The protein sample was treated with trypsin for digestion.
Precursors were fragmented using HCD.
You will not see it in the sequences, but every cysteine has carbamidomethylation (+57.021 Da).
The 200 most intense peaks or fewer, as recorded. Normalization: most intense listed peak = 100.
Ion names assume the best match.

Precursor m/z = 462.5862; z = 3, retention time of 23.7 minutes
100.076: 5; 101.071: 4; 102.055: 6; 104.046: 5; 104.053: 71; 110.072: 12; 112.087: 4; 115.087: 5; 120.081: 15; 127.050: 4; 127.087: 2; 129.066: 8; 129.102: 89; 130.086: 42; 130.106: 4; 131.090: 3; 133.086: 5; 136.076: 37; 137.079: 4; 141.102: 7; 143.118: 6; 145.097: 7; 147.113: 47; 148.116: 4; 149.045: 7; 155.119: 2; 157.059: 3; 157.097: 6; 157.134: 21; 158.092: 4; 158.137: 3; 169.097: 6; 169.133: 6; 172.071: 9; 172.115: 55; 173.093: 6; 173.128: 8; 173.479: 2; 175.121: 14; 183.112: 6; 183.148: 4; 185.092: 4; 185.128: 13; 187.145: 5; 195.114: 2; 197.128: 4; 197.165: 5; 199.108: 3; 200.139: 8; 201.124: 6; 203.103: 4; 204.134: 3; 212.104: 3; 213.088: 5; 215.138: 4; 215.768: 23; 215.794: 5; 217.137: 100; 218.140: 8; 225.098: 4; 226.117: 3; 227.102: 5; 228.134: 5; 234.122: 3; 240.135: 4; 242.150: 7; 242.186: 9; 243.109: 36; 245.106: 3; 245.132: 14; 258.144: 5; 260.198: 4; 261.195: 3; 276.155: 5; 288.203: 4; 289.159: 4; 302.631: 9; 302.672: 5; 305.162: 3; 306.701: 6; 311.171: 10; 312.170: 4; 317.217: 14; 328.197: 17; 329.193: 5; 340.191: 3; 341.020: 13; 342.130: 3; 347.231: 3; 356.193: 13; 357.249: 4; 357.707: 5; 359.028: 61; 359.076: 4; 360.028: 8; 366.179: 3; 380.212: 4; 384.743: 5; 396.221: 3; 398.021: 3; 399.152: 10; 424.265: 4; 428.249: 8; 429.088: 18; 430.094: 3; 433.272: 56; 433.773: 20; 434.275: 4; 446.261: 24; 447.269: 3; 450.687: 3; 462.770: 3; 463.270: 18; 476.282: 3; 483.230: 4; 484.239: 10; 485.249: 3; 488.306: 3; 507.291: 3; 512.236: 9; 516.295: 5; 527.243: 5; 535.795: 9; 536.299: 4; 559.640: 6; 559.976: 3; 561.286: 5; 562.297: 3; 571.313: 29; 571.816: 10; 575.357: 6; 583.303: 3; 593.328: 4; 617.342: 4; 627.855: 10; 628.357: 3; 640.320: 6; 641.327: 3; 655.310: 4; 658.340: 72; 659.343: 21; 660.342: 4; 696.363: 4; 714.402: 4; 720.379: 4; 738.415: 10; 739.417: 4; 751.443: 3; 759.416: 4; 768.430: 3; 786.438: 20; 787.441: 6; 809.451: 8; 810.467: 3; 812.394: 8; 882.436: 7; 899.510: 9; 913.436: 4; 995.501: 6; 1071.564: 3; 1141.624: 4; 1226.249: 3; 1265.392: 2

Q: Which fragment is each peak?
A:
ion	m/z
y1	147.113
y2	260.198
y3	317.217
y4	446.261
y5	561.286
y6	658.340
y7	786.438
y8	899.510
y9++	507.291
y10++	535.795
y11	1141.624
y11++	571.313
y12++	627.855
b2	245.132
y1-H2O	129.102
y1-NH3	130.086
y2-H2O	242.186
y4-H2O	428.249
y6-H2O	640.320
y7-H2O	768.430
b7-NH3++	356.193
a2	217.137
internal-LAG	242.150
internal-AGN	243.109
internal-PDE	342.130
internal-PDEG	399.152
internal-PDEGI	512.236
immonium E	102.055
immonium M	104.053
y1-H2O isotope	130.106
y1-NH3 isotope	131.090
y1 isotope	148.116
a2 isotope	218.140
y4 isotope	447.269
y10++ isotope	536.299
y11++ isotope	571.816
y12++ isotope	628.357
y6-H2O isotope	641.327
y6 isotope	659.343
y6 2nd isotope	660.342
y7 isotope	787.441

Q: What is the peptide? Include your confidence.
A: MLAGNLKPDEGIK [99%]

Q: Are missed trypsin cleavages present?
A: No, none.

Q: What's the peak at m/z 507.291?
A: m/z 507.291, ion y9++, the last 9 residues (NLKPDEGIK), charge 2+.

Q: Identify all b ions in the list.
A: b2.

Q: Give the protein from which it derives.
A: ATP binding cassette sub family E (EmuJ_001052900, A0A068YE03), residues 396 to 408.